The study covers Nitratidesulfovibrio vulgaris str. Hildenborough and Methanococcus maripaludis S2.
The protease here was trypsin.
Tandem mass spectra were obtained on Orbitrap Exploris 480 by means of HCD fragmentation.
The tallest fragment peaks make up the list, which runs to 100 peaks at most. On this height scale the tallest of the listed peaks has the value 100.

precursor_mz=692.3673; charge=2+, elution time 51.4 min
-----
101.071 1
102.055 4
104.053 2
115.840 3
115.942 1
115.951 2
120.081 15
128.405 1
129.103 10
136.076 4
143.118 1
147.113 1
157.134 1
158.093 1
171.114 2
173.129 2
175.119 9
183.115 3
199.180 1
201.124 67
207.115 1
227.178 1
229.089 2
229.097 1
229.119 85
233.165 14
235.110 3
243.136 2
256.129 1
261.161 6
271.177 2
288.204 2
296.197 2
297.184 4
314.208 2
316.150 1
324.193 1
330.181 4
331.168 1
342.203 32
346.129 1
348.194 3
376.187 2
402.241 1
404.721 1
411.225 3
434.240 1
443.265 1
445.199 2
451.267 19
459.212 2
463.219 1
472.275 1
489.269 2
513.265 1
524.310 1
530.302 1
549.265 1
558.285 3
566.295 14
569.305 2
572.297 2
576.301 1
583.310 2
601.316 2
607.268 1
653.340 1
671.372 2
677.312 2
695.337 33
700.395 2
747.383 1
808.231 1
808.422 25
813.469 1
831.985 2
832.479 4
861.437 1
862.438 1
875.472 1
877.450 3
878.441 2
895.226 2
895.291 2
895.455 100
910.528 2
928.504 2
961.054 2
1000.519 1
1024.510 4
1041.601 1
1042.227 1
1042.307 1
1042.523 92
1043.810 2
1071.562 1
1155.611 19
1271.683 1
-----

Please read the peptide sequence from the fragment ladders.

Precursor m/z = 692.3673, charge = 2+, neutral mass = 1382.720 Da.

The y series is read from the C-terminus and starts from water plus a proton (19.018):
y1 175.119: +156.101 = R
y2 288.204: +113.085 = L/I
y3 451.267: +163.063 = Y
y4 566.295: +115.028 = D
y5 695.337: +129.042 = E
y6 808.422: +113.085 = L/I
y7 895.455: +87.033 = S
y8 1042.523: +147.068 = F
y9 1155.611: +113.088 = L/I
MH+ - last y ion: 228.12 = a gap that may be D + L/I, or E + V (this step gives no order)

The b series is read from the N-terminus and starts from a proton (1.007):
b2 229.119: +228.112 = a gap that may be D + L/I, or E + V, or M + P (this step gives no order)
b3 342.203: +113.084 = L/I
b4 489.269: +147.066 = F
b5 576.301: +87.032 = S

Partial sequence: [228.112 Da]LFSLEDYLR. L stands for leucine or isoleucine, which have the same mass.

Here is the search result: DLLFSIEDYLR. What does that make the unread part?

- DL: calculated 228.111, observed 228.112
The peptide's calculated mass is 1382.708 Da.

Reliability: confident, 99%
Peak identities:
895.455 → y7+
1042.523 → y8+
229.119 → b2+
201.124 → a2+
695.337 → y5+
342.203 → b3+
808.422 → y6+
451.267 → y3+
1155.611 → y9+
120.081 → imm(F)
233.165 → internal-LF-CO
566.295 → y4+
175.119 → y1+
261.161 → internal-LF
1024.510 → y8-H2O+
330.181 → internal-LFS-H2O
102.055 → imm(E)
136.076 → imm(Y)
235.110 → internal-FS
348.194 → internal-LFS
877.450 → y7-H2O+
569.305 → y9-H2O++
489.269 → b4+
288.204 → y2+
243.136 → internal-IE
314.208 → a3+
271.177 → y2-NH3+
671.372 → b6-H2O+
324.193 → b3-H2O+
199.180 → internal-LL-CO
207.115 → internal-FS-CO
549.265 → y4-NH3+
158.093 → y1-NH3+
576.301 → b5+
434.240 → y3-NH3+
227.178 → internal-LL